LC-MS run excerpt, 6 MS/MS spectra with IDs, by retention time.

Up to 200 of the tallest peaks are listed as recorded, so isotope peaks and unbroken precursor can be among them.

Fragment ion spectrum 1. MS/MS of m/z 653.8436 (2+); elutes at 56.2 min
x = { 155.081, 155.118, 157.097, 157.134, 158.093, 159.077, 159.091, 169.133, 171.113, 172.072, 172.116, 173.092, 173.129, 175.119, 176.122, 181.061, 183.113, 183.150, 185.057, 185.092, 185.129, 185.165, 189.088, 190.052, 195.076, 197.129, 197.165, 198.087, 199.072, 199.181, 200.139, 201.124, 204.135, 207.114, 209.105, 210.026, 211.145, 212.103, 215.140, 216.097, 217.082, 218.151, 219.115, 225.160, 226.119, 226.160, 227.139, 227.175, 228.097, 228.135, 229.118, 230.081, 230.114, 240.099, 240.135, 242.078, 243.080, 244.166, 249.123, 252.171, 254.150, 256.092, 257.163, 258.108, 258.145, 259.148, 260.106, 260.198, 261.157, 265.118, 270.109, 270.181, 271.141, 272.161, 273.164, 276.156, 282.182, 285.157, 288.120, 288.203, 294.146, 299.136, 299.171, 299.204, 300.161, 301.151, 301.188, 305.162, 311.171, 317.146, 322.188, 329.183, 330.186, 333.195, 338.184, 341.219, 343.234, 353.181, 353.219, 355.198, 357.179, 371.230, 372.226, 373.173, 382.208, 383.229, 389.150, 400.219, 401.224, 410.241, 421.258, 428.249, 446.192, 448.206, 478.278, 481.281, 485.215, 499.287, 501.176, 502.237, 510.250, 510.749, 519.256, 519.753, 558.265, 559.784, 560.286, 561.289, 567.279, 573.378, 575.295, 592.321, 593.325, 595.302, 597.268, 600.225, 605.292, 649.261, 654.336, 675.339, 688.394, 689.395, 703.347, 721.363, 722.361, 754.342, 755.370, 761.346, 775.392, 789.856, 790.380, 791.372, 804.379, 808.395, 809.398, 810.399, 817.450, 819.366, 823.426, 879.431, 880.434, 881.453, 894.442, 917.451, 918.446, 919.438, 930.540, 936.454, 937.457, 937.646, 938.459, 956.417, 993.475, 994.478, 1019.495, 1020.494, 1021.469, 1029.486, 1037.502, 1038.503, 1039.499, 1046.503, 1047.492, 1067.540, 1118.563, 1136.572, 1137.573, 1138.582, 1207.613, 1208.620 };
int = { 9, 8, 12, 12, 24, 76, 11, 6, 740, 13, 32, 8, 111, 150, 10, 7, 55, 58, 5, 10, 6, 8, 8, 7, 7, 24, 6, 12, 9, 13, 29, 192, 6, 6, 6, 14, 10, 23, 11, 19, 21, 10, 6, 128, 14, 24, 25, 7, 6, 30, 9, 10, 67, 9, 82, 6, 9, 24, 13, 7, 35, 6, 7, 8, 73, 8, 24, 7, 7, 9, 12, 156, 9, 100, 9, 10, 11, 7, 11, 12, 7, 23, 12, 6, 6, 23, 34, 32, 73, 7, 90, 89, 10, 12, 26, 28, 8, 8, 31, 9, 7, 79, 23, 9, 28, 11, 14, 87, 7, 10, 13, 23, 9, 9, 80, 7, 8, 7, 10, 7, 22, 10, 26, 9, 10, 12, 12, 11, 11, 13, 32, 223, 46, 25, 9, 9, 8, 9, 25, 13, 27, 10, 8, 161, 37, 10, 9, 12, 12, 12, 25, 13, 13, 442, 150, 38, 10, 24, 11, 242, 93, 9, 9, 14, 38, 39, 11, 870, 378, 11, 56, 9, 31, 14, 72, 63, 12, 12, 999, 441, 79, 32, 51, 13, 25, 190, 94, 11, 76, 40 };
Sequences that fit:
1. VAVTGASENGVFR (prob. 99%)
Modified residues: none
Formula: C56H91N17O19
Fragment assignments: internal GV 157.10, y1-NH3 158.09, internal TG 159.08, b2 171.11, internal NG 172.07, b2 isotope 172.12, internal VT-CO 173.13, y1 175.12, y1 isotope 176.12, internal VT-H2O 183.11, internal SE-CO 189.09, internal GAS-H2O 198.09, internal SE-H2O 199.07, internal VT 201.12, internal TGA-H2O 212.10, internal GAS 216.10, internal SE 217.08, internal TGA 230.11, internal VTG-H2O 240.14, b3-H2O 252.17, internal AVT-H2O 254.15, internal VTG 258.15, internal VTG isotope 259.15, internal ASE-H2O 270.11, b3 270.18, internal NGV 271.14, internal AVT 272.16, internal AVT isotope 273.16, internal ASE 288.12, y2-NH3 305.16, internal TGAS 317.15, y2 322.19, internal AVTG 329.18, internal AVTG isotope 330.19, a4 343.23, b4-H2O 353.22, b4 371.23, b5-H2O 410.24, y3 421.26, b5 428.25, y4 478.28, b6-H2O 481.28, b6 499.29, y10-H2O(2+) 510.25, y10-H2O(2+) isotope 510.75, y10(2+) 519.26, y10(2+) isotope 519.75, y11-H2O(2+) 559.78, y11-H2O(2+) isotope 560.29, y5-NH3 575.30, y5 592.32, y5 isotope 593.33, y12-H2O(2+) 595.30, y6-H2O 703.35, y6 721.36, y6 isotope 722.36, y7-H2O 790.38, y7-NH3 791.37, y7 808.40, y7 isotope 809.40, y7 2nd isotope 810.40, y8 879.43, y8 isotope 880.43, y9-H2O 918.45, y9 936.45, y9 isotope 937.46, y9 2nd isotope 938.46, y10-H2O 1019.50, y10-H2O isotope 1020.49, y10 1037.50, y10 isotope 1038.50, y10 2nd isotope 1039.50, y11-H2O 1118.56, y11 1136.57, y11 isotope 1137.57, y11 2nd isotope 1138.58, y12 1207.61, y12 isotope 1208.62

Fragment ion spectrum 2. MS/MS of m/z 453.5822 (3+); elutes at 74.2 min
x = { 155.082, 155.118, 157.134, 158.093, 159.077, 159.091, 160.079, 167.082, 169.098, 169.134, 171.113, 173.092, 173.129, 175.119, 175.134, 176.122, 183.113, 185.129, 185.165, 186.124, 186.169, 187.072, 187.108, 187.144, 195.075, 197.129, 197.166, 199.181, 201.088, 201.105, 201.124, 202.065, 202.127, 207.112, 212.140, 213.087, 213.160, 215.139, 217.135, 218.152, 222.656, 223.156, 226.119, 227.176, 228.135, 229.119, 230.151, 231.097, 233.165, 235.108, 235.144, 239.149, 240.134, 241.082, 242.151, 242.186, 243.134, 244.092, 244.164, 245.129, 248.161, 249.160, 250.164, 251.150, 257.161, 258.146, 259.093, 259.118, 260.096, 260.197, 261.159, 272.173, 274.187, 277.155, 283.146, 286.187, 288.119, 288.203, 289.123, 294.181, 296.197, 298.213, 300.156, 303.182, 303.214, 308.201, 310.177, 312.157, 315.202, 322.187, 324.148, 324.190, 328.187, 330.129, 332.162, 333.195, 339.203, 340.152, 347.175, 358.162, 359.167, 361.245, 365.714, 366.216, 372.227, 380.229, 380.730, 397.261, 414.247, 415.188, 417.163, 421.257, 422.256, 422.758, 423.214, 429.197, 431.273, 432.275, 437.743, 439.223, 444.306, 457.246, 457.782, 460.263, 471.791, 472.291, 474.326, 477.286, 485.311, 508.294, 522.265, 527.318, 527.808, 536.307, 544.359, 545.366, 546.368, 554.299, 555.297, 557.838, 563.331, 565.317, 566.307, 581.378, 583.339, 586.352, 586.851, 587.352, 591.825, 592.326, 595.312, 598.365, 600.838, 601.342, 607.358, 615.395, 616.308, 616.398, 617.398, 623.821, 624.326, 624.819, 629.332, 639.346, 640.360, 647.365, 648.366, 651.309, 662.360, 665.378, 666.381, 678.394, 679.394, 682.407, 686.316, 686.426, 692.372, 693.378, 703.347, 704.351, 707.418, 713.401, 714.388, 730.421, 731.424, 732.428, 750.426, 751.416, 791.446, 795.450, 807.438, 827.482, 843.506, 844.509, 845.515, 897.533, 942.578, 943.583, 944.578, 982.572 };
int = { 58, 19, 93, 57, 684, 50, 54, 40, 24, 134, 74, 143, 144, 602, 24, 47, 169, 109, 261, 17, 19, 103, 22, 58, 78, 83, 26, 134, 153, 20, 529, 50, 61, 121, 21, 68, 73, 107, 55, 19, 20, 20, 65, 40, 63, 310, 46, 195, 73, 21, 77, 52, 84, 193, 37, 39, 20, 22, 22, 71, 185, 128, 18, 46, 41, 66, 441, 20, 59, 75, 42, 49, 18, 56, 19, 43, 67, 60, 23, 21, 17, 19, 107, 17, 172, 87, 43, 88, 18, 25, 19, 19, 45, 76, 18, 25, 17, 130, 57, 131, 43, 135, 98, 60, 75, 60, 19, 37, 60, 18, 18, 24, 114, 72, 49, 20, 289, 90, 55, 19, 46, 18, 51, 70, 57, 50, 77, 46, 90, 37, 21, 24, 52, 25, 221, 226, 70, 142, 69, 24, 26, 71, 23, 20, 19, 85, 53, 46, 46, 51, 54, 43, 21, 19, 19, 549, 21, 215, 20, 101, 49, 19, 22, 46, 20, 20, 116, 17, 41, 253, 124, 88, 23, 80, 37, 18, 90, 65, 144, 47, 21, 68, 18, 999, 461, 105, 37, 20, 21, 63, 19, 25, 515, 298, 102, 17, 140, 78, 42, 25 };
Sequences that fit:
1. SAEEVIDALQKR (prob. 99%)
Modified residues: none
Formula: C57H99N17O21
Fragment assignments: y1-NH3 158.09, b2 159.08, b2 isotope 160.08, y1 175.12, y1 isotope 176.12, y2-NH3 286.19, b3 288.12, b3 isotope 289.12, internal IDA 300.16, y2 303.21, y5(2+) 308.20, internal VID 328.19, internal AEE 330.13, internal EEV-H2O 340.15, internal EEV 358.16, internal EEV isotope 359.17, y6(2+) 365.71, y6(2+) isotope 366.22, y3-NH3 414.25, b4 417.16, y7(2+) 422.26, y7(2+) isotope 422.76, internal AEEV 429.20, y3 431.27, y3 isotope 432.28, y8(2+) 471.79, y8(2+) isotope 472.29, y9(2+) 536.31, y4 544.36, y10-H2O(2+) 591.83, y10-NH3(2+) 592.33, y5-NH3 598.37, y10(2+) 600.84, y10(2+) isotope 601.34, y5 615.40, y5 isotope 616.40, y5 2nd isotope 617.40, y6-NH3 713.40, y6 730.42, y6 isotope 731.42, y6 2nd isotope 732.43, y7 843.51, y7 isotope 844.51, y7 2nd isotope 845.52, y8 942.58, y8 isotope 943.58

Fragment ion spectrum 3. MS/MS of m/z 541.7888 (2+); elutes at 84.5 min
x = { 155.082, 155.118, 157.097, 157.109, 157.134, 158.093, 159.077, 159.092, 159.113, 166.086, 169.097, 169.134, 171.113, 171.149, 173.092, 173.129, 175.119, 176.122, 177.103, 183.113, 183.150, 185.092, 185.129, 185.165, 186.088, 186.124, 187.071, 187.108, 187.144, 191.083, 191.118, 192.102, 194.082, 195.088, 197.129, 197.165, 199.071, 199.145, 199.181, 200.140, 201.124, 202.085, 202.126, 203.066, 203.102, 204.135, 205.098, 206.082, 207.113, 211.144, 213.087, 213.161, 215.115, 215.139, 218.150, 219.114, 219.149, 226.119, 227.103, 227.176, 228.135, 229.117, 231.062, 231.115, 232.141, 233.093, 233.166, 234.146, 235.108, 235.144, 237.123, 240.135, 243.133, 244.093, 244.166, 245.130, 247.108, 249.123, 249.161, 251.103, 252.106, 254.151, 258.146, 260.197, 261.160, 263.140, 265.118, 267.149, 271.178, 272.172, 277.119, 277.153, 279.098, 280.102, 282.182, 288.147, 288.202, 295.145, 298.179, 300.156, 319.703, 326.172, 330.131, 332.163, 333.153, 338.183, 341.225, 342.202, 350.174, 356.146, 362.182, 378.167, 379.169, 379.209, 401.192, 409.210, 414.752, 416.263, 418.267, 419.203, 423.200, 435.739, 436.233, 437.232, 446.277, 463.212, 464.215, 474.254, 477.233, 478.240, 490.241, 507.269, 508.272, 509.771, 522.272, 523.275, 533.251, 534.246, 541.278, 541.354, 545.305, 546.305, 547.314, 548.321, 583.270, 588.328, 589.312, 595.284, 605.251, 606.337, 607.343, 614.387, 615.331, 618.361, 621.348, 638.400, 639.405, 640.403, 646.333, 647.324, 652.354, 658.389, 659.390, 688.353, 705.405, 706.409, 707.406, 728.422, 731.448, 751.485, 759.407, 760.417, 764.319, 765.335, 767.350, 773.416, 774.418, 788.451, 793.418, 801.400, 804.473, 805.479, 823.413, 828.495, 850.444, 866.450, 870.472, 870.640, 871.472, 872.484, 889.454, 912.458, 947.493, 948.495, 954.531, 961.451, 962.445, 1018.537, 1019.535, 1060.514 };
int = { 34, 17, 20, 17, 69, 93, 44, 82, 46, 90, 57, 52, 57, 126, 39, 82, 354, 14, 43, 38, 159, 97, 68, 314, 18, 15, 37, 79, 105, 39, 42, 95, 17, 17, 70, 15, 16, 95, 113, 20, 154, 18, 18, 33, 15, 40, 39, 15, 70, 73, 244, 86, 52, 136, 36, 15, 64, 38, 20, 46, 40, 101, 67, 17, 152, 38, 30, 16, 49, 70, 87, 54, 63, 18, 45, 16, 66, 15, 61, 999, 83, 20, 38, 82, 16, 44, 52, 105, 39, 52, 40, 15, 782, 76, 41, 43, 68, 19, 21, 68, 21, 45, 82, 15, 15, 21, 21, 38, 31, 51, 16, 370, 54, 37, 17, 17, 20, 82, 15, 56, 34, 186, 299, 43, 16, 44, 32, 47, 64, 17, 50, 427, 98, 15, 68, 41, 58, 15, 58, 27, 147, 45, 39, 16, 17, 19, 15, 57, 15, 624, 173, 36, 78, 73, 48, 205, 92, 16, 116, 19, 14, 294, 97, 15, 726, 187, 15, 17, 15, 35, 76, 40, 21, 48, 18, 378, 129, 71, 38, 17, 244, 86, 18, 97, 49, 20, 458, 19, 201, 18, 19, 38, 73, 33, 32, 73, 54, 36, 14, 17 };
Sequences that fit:
1. DYVVVAGFGR (prob. 99%)
Modified residues: none
Formula: C50H75N13O14
Fragment assignments: y1-H2O 157.11, y1-NH3 158.09, internal VA 171.11, internal VV-CO 171.15, y1 175.12, y1 isotope 176.12, internal GF-CO 177.10, internal VV 199.15, internal GF 205.10, y2-NH3 215.12, internal VAG 228.14, y2 232.14, internal YV-CO 235.14, a2 251.10, a2 isotope 252.11, internal YV 263.14, b2 279.10, b2 isotope 280.10, a3 350.17, y3-NH3 362.18, b3 378.17, b3 isotope 379.17, y3 379.21, y4-NH3 419.20, y4 436.23, y4 isotope 437.23, b4 477.23, b4 isotope 478.24, y5-NH3 490.24, y5 507.27, y5 isotope 508.27, y6-NH3 589.31, y6 606.34, y6 isotope 607.34, y7 705.41, y7 isotope 706.41, y7 2nd isotope 707.41, y8 804.47, y8 isotope 805.48

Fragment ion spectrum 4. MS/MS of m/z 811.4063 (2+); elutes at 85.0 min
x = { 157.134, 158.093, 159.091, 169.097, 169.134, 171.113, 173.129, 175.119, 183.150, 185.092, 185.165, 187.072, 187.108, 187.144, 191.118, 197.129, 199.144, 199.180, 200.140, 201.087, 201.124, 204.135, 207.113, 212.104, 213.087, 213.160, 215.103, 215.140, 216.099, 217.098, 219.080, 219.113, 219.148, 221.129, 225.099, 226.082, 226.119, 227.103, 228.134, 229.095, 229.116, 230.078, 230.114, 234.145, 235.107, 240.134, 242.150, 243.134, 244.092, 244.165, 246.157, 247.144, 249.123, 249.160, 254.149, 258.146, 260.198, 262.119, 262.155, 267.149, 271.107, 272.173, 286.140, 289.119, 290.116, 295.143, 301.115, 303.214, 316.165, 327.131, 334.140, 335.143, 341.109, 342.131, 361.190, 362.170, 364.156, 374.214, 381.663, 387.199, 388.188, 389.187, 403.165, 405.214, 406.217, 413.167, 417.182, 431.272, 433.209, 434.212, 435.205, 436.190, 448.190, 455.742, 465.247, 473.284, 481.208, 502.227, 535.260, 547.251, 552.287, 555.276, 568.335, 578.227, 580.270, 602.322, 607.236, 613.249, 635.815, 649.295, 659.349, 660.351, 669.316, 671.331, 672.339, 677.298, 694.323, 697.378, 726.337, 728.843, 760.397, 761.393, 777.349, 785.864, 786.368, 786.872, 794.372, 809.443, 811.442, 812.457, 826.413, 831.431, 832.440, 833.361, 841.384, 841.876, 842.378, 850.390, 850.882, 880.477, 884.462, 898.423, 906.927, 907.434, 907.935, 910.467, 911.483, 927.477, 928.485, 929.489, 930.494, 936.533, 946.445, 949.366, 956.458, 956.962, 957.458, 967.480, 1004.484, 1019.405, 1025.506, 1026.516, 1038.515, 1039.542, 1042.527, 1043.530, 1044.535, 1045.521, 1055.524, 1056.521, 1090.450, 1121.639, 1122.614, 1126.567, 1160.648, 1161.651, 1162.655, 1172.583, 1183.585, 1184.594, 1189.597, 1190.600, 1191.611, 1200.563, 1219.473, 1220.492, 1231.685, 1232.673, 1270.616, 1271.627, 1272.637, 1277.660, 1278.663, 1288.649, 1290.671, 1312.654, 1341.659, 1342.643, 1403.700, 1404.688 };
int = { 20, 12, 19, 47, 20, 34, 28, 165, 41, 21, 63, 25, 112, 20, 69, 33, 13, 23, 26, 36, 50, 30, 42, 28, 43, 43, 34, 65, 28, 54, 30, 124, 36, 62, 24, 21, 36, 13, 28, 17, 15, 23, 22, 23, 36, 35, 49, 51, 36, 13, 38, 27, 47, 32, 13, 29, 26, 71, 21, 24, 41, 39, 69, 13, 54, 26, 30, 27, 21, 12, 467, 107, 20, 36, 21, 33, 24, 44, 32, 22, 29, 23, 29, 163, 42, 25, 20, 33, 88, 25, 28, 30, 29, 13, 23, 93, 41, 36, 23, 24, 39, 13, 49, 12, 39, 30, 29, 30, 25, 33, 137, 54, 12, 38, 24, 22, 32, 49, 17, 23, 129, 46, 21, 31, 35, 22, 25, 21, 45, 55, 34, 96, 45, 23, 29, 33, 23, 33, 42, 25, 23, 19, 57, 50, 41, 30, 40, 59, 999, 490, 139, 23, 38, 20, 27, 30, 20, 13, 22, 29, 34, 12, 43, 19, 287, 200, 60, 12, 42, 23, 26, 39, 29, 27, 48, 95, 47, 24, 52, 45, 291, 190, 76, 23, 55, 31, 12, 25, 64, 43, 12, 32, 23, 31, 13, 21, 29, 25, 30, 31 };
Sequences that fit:
1. FADVFNPATGEVQAR (prob. 99%)
Modified residues: none
Formula: C72H108N20O23
Fragment assignments: y1-NH3 158.09, internal PA 169.10, y1 175.12, internal AD 187.07, internal DV-CO 187.11, a2 191.12, internal VQ-CO 200.14, internal NP 212.10, internal DV 215.10, b2 219.11, internal VF-CO 219.15, internal VQ 228.13, internal ATG 230.11, y2 246.16, internal VF 247.14, internal FN 262.12, internal ADV 286.14, b3 334.14, b3 isotope 335.14, internal VFN 361.19, internal DVF 362.17, y3 374.21, a4 405.21, a4 isotope 406.22, b4 433.21, b4 isotope 434.21, y9-H2O(2+) 455.74, y4 473.28, internal PATGEV 555.28, y5 602.32, y6 659.35, y6 isotope 660.35, b6-NH3 677.30, b6 694.32, y7 760.40, y8 831.43, y8 isotope 832.44, y9-H2O 910.47, y9 928.49, y9 isotope 929.49, y9 2nd isotope 930.49, y10-NH3 1025.51, y10-NH3 isotope 1026.52, y10 1042.53, y10 isotope 1043.53, y10 2nd isotope 1044.54, y11 1189.60, y11 isotope 1190.60, y11 2nd isotope 1191.61, y13 1403.70

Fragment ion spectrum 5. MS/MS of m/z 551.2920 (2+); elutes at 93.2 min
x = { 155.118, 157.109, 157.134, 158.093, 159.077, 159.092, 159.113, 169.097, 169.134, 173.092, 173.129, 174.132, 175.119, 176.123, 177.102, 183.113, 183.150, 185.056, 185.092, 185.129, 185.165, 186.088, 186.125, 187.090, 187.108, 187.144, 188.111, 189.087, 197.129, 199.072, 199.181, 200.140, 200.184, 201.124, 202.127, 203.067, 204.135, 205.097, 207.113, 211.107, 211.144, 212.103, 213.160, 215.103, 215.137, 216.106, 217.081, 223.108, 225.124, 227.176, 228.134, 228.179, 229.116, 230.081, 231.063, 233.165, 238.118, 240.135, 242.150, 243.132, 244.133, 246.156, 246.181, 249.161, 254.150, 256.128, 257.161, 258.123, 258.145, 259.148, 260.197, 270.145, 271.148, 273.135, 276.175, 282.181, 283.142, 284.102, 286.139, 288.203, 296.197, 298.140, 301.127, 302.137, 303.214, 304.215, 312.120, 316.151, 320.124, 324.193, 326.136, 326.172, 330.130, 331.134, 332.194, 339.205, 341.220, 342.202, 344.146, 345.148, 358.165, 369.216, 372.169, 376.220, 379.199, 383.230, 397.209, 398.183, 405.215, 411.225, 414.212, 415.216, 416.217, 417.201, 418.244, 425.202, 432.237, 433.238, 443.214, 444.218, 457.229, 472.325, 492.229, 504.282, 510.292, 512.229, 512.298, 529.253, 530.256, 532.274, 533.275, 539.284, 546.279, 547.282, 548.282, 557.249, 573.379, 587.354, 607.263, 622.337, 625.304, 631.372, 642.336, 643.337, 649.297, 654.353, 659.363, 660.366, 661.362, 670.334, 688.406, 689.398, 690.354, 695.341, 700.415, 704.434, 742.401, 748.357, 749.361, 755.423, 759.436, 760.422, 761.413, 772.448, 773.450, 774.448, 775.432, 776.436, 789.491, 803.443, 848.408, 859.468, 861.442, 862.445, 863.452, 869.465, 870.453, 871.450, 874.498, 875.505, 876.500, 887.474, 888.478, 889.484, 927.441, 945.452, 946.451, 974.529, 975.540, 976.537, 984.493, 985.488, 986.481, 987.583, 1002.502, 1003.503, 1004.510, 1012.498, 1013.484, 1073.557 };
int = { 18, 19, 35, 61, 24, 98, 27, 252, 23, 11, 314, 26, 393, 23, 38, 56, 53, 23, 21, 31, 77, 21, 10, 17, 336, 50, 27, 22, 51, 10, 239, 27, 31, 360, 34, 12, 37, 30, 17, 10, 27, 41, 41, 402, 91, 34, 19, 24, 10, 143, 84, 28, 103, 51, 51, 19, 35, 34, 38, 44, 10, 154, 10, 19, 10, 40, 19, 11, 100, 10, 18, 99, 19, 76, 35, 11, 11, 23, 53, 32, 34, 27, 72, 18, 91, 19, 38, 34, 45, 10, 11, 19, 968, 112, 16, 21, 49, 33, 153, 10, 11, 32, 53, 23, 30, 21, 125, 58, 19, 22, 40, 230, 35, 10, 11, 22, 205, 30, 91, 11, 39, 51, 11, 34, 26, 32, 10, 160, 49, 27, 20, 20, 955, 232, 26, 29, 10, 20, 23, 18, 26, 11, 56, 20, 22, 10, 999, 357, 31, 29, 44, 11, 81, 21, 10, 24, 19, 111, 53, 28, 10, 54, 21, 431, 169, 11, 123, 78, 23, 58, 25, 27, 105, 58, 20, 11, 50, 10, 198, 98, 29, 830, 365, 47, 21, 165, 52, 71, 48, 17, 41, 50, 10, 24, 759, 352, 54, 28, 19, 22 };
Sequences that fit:
1. VDDLINWAR (prob. 99%)
Modified residues: none
Formula: C49H76N14O15
Fragment assignments: y1-H2O 157.11, y1-NH3 158.09, imm W 159.09, y1 175.12, y1 isotope 176.12, a2 187.11, a2 isotope 188.11, internal LI-CO 199.18, internal IN-CO 200.14, internal LI-CO isotope 200.18, internal DD-CO 203.07, b2 215.10, b2 isotope 216.11, internal LI 227.18, internal IN 228.13, internal LI isotope 228.18, internal DD 231.06, y2 246.16, internal WA 258.12, internal NW-CO 273.14, internal NW 301.13, a3 302.14, b3-H2O 312.12, b3 330.13, b3 isotope 331.13, internal LIN 341.22, internal DLI 342.20, internal DDL 344.15, internal DDL isotope 345.15, internal NWA 372.17, internal INW 414.21, a4 415.22, a4 isotope 416.22, b4-H2O 425.20, y3 432.24, y3 isotope 433.24, b4 443.21, b4 isotope 444.22, internal DDLI 457.23, y4-NH3 529.25, y4-NH3 isotope 530.26, y4 546.28, y4 isotope 547.28, y4 2nd isotope 548.28, y5-NH3 642.34, y5-NH3 isotope 643.34, y5 659.36, y5 isotope 660.37, y6-NH3 755.42, y6 772.45, y6 isotope 773.45, y6 2nd isotope 774.45, y7-H2O 869.47, y7-NH3 870.45, y7-NH3 isotope 871.45, y7 887.47, y7 isotope 888.48, y7 2nd isotope 889.48, y8-H2O 984.49, y8-H2O isotope 985.49, y8 1002.50, y8 isotope 1003.50, y8 2nd isotope 1004.51

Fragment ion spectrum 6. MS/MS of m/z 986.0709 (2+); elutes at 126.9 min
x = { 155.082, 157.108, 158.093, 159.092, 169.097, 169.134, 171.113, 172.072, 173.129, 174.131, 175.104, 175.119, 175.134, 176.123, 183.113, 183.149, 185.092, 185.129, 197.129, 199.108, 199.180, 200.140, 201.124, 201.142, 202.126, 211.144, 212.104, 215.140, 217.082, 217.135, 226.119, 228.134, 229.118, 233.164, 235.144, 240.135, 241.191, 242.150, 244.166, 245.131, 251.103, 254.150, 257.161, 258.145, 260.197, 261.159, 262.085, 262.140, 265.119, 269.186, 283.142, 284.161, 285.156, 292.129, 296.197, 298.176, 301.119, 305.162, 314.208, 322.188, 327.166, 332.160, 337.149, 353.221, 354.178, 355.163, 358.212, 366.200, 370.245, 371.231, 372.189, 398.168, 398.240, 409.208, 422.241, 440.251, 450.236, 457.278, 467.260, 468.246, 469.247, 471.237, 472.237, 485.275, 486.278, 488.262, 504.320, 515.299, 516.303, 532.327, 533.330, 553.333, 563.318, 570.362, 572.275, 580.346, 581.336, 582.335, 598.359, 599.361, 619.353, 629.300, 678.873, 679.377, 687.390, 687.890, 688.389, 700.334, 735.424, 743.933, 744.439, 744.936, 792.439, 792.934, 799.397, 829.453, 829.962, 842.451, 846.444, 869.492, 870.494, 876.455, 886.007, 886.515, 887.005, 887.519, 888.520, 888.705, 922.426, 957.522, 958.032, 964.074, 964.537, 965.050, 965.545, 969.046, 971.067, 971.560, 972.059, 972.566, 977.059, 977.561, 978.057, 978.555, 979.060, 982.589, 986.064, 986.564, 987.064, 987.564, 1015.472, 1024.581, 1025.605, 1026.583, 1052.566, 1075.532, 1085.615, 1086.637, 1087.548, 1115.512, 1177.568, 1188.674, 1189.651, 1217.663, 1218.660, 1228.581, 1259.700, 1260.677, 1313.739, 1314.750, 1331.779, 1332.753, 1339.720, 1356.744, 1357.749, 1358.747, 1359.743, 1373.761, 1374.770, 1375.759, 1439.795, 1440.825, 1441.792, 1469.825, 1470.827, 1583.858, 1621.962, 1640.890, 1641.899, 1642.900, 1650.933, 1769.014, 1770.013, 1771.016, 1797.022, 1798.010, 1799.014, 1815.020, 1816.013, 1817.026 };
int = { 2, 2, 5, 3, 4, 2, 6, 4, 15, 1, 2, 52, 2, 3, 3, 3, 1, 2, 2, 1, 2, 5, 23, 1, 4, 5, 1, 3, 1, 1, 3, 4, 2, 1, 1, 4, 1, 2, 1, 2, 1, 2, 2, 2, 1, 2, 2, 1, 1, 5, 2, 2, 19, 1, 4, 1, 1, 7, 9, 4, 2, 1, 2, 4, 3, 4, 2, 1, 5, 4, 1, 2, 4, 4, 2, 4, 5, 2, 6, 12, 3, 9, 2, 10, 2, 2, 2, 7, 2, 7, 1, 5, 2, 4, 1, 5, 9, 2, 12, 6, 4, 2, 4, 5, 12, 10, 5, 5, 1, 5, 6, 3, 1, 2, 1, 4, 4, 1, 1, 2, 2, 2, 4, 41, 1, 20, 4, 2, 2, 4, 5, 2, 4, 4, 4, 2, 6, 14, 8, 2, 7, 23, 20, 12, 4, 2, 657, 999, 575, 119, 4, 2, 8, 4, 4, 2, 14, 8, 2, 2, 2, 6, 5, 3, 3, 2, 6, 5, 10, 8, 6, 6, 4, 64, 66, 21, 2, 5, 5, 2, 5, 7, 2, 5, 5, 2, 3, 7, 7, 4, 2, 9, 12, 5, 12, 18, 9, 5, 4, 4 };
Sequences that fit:
1. SLLGNLPAYRPGISPLFR (prob. 99%)
Modified residues: none
Formula: C92H147N25O23
Fragment assignments: internal PG 155.08, y1-H2O 157.11, y1-NH3 158.09, internal PA 169.10, internal LG 171.11, internal GN 172.07, a2 173.13, a2 isotope 174.13, y1 175.12, y1 isotope 176.12, b2-H2O 183.11, internal LP-CO 183.15, internal SP 185.09, internal NL-CO 200.14, b2 201.12, internal NL-CO isotope 201.14, b2 isotope 202.13, internal LP 211.14, internal NL 228.13, internal LF-CO 233.16, internal GIS-H2O 240.14, internal GIS 258.15, internal LF 261.16, internal LGN 285.16, b3-H2O 296.20, internal ISP 298.18, y2-NH3 305.16, b3 314.21, y2 322.19, internal PAY 332.16, b4-H2O 353.22, internal PLF 358.21, b4 371.23, internal LLGN 398.24, a5 457.28, b5-H2O 467.26, b5-NH3 468.25, b5-NH3 isotope 469.25, b5 485.28, b5 isotope 486.28, internal PAYR 488.26, y4-NH3 515.30, y4-NH3 isotope 516.30, y4 532.33, y4 isotope 533.33, a6 570.36, b6-H2O 580.35, b6-NH3 581.34, b6-NH3 isotope 582.34, b6 598.36, b6 isotope 599.36, y5 619.35, y12-NH3(2+) 678.87, y12-NH3(2+) isotope 679.38, y12(2+) 687.39, y12(2+) isotope 687.89, y12(2+) 2nd isotope 688.39, y13-NH3(2+) 735.42, y13(2+) 743.93, y13(2+) isotope 744.44, y13(2+) 2nd isotope 744.94, y14-NH3(2+) 792.44, y14-NH3(2+) isotope 792.93, y15(2+) 829.45, y8-NH3 869.49, y8-NH3 isotope 870.49, y16(2+) 886.01, y8 886.52, y8 isotope 887.52, y8 2nd isotope 888.52, parent-H2O(2+) 977.06, parent-NH3(2+) 977.56, parent-NH3(2+) isotope 978.06, parent-NH3(2+) 2nd isotope 978.56, parent-NH3(2+) 3rd isotope 979.06, parent(2+) 986.06, parent(2+) isotope 986.56, parent(2+) 2nd isotope 987.06, parent(2+) 3rd isotope 987.56, y9-NH3 1025.61, b10 1085.62, y10-NH3 1188.67, y11-NH3 1259.70, y12-NH3 1356.74, y12-NH3 isotope 1357.75, y12-NH3 2nd isotope 1358.75, y12-NH3 3rd isotope 1359.74, y12 1373.76, y12 isotope 1374.77, b14 1439.80, y13-NH3 1469.83, y13-NH3 isotope 1470.83, y14-NH3 1583.86, y15-NH3 1640.89, y15-NH3 isotope 1641.90, y15-NH3 2nd isotope 1642.90, a17 1769.01, a17 isotope 1770.01, a17 2nd isotope 1771.02, b17 1797.02, b17 isotope 1798.01, b17 2nd isotope 1799.01

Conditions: Cleavage enzyme: trypsin. Acquired on Q Exactive.